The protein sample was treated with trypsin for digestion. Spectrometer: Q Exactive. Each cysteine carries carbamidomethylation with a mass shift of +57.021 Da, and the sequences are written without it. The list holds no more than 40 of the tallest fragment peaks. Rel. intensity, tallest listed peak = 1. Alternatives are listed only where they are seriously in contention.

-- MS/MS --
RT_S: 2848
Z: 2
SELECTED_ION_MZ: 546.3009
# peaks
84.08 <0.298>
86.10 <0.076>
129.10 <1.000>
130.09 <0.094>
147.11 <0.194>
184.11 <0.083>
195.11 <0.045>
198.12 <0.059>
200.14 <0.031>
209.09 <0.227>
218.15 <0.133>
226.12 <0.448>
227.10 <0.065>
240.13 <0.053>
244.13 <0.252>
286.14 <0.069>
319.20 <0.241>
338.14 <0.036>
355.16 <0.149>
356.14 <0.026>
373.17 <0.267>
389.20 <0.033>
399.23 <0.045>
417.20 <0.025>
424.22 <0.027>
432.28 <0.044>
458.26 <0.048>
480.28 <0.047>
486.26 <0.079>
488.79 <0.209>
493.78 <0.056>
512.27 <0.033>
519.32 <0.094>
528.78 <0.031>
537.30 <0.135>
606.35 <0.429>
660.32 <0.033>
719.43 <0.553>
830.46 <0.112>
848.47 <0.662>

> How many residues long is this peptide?
Number of residues: 10.

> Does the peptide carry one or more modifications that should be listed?
None to report.

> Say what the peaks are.
immonium K-NH3 (84.08), immonium L/I (86.10), y1-H2O (129.10), y1-NH3 (130.09), y1 (147.11), y2-H2O (200.14), y2 (218.15), b2-H2O (226.12), b2-NH3 (227.10), b2 (244.13), y3 (319.20), b3-H2O (355.16), b3-NH3 (356.14), b3 (373.17), internal SSIT (389.20), internal ELSS (417.20), y4 (432.28), a4 (458.26), y9-NH3++ (480.28), b4 (486.26), y9++ (488.79), y5 (519.32), precursor-H2O++ (537.30), y6 (606.35), b6 (660.32), y7 (719.43), y8-H2O (830.46), y8 (848.47)

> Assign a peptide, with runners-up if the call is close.
DKELSSITAK
Assignment confidence: 99%
Could also be: nothing close

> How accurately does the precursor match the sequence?
Using the theoretical m/z of 546.3008, one obtains an error of +0.2 ppm.

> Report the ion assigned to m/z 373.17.
At m/z 373.17: b3, corresponding to the first 3 residues (DKE), charge 1+.

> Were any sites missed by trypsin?
After K2; 1 in total.